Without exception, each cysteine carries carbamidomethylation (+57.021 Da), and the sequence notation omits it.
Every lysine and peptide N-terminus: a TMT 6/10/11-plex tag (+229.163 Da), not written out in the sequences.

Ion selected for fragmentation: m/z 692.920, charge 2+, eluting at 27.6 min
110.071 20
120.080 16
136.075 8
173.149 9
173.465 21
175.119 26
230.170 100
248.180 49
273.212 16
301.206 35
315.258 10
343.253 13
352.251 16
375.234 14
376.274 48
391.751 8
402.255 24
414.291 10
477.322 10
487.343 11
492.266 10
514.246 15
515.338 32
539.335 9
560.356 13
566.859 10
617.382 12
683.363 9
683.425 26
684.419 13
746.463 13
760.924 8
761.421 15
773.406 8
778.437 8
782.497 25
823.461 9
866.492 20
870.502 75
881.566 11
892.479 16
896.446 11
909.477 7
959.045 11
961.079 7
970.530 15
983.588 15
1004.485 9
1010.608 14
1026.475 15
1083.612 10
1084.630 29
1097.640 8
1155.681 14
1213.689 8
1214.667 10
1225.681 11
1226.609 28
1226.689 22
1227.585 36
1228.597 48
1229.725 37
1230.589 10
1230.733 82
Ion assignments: 175.119 = y(1); 375.234 = y(3); 870.502 = y(8); 983.588 = y(9); 1084.630 = y(10); 301.206 = b(1); 402.255 = b(2); 515.338 = b(3); 683.425 = b(5); 782.497 = b(6); 881.566 = b(7); 1010.608 = b(8); 1097.640 = b(9); 273.212 = a(1); 487.343 = a(3); 230.170 = cleaved tag
Best candidate: ATLPAVVESLR
P(correct): 99%
Chemical formula: C59[13C]4H110N15[15N]O18
Matched intensity: 36%
Cleavages seen: 9 of 10
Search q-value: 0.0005
Taxon: Chaetomium thermophilum
Precursor neutral mass: 1383.825 Da

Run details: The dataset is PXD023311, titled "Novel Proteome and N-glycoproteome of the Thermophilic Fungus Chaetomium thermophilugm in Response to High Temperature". The specimen is from Thermochaetoides thermophila. Recorded for this sample: strain: CGMCC 3.17990; material: mycelium; medium: CCM medium; time: 3 days growth; temperature: 30, 50 and 55 °C mixed in one TMT set; fraction: 16. The protease used was trypsin. Precursors were fragmented using HCD; instrument: Q Exactive Plus.